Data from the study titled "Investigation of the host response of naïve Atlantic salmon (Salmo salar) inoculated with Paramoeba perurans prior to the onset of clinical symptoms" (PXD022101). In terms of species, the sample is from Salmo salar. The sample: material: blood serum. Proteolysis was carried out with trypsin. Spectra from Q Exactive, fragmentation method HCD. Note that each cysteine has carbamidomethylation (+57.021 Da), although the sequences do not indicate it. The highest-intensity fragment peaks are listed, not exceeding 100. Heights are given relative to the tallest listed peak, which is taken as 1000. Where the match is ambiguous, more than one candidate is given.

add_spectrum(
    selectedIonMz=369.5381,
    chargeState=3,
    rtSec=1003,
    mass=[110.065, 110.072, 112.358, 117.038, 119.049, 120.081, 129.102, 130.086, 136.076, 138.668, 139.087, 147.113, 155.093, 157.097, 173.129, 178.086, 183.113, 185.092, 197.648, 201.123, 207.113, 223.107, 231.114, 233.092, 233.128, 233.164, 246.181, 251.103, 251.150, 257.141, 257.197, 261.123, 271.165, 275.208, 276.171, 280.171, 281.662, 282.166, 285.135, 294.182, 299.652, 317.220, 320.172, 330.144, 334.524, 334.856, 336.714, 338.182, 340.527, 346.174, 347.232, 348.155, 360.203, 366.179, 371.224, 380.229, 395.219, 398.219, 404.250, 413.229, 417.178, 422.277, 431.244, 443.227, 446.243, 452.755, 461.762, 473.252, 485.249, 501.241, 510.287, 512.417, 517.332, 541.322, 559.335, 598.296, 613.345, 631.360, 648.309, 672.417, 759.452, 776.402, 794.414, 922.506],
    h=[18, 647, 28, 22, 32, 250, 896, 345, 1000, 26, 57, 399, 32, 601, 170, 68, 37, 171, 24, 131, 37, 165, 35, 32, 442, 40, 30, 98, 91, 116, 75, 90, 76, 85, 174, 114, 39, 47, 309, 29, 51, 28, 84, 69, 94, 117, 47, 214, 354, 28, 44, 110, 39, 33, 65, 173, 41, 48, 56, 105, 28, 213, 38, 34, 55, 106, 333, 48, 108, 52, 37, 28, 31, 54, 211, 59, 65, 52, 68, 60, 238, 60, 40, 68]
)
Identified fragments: 147.113 is y1 +K; 275.208 is y2 +K; 422.277 is y3 +F; 559.335 is y4 +H; 280.171 is y4²⁺; 672.417 is y5 +I; 336.714 is y5²⁺; 759.452 is y6 +S; 380.229 is y6²⁺; 922.506 is y7 +Y; 461.762 is y7²⁺; 510.287 is y8²⁺ +P; 340.527 is y8³⁺; 185.092 is b2 +SP; 348.155 is b3 +Y; 129.102 is y1-H2O; 130.086 is y1-NH3; 257.197 is y2-H2O; 541.322 is y4-H2O; 371.224 is y6-H2O²⁺; 452.755 is y7-H2O²⁺; 330.144 is b3-H2O; 417.178 is b4-H2O; 157.097 is a2; 173.129 is int. SI-CO; 183.113 is int. SI-H2O; 201.123 is int. SI; 223.107 is int. YS-CO; 233.092 is int. YS-H2O; 233.128 is int. PY-CO; 251.103 is int. YS; 251.150 is int. IH; 257.141 is int. HF-CO; 261.123 is int. PY; 276.171 is int. FK; 285.135 is int. HF; 320.172 is int. SIH-H2O; 338.182 is int. SIH; 398.219 is int. IHF; 413.229 is int. HFK; 485.249 is int. SIHF; 501.241 is int. YSIH; 598.296 is int. PYSIH; 110.072 is immonium H; 120.081 is immonium F; 136.076 is immonium Y
Potential peptides:
  SPYSIHFKK	99%
Molecular formula: C53H79N13O13
Precursor error: +0.4 ppm
Share of listed intensity explained: 85%
Bonds covered: 8 of 8
Order taken from the database: none